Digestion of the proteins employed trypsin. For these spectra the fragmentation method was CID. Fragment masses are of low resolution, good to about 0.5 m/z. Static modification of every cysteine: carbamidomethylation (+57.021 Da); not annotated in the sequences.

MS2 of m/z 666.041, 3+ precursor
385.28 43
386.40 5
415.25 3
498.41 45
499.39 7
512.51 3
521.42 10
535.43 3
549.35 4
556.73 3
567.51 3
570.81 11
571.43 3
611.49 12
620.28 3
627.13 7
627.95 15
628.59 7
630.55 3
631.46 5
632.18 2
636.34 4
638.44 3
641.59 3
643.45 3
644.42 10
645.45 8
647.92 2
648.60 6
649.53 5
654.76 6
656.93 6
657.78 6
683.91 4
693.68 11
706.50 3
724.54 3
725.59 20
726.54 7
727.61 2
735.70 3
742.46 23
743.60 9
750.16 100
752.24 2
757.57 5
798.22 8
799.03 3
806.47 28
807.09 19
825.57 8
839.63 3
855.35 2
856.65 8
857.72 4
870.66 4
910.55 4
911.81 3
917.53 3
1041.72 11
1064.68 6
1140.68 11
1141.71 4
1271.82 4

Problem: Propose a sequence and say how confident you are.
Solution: IGSASLNVPAMVMNLLPLR, probability 0.99

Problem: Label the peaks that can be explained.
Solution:
| m/z | ion |
|---|---|
| 385.28 | y3+ |
| 498.41 | y4+ |
| 611.49 | y5+ |
| 725.59 | y6+ |
| 856.65 | y7+ |
| 627.95 | y11++ |
| 643.45 | b7+ |
| 742.46 | b8+ |
| 910.55 | b10+ |
| 1041.72 | b11+ |
| 521.42 | b11++ |
| 1140.68 | b12+ |
| 1271.82 | b13+ |
| 636.34 | b13++ |
| 693.68 | b14++ |
| 750.16 | b15++ |
| 806.47 | b16++ |
| 825.57 | y15-H2O++ |
| 724.54 | b8-H2O+ |
| 386.40 | y3+ isotope |
| 499.39 | y4+ isotope |
| 726.54 | y6+ isotope |
| 743.60 | b8+ isotope |
| 857.72 | y7+ isotope |
| 1141.71 | b12+ isotope |

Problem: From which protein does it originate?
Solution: Dimodular nonribosomal peptide synthase (dhbF, P45745), residues 280 to 298.

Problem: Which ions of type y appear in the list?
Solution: y3, y4, y5, y6, y7 and y11.

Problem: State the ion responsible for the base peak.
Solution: It is b15++ at m/z 750.16: the first 15 residues (IGSASLNVPAMVMNL), charge 2+.

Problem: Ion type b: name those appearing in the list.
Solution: b7, b8, b10, b11, b12, b13, b14, b15 and b16.